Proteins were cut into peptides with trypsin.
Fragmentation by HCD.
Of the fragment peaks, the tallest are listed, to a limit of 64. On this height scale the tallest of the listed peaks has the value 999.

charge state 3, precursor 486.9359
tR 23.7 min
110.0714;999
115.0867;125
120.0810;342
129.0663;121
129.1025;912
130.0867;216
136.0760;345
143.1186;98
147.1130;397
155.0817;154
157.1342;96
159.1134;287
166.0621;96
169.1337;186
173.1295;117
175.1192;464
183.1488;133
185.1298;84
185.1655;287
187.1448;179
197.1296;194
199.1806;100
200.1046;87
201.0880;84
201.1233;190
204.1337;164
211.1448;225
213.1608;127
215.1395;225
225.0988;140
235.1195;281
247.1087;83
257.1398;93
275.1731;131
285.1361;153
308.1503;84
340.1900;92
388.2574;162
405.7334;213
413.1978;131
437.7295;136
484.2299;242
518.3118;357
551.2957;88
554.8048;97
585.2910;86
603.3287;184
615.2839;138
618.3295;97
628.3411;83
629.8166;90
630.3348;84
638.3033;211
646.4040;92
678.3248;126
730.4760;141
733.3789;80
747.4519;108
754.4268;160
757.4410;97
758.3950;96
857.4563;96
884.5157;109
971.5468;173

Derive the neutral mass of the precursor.
1457.786 Da, obtained as 3 × (m/z − 1.00728).

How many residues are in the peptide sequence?
13 residues.

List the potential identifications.
PGVPHSHTKPFVR
Conf.: 99%

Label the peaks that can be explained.
- y1, 175.1192
- y4, 518.3118
- y5, 646.4040
- y6, 747.4519
- y7, 884.5157
- y8, 971.5468
- y9^2+, 554.8048
- y10^2+, 603.3287
- b2, 155.0817
- Imm-H, 110.0714
- Imm-F, 120.0810

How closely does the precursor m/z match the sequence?
Since the calculated m/z is 486.9370, the error works out to -2.3 ppm.

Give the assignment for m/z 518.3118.
The signal at m/z 518.3118 is annotated y4: the last 4 residues (PFVR), charge 1+.

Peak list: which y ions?
y1, y4, y5, y6, y7, y8, y9 and y10.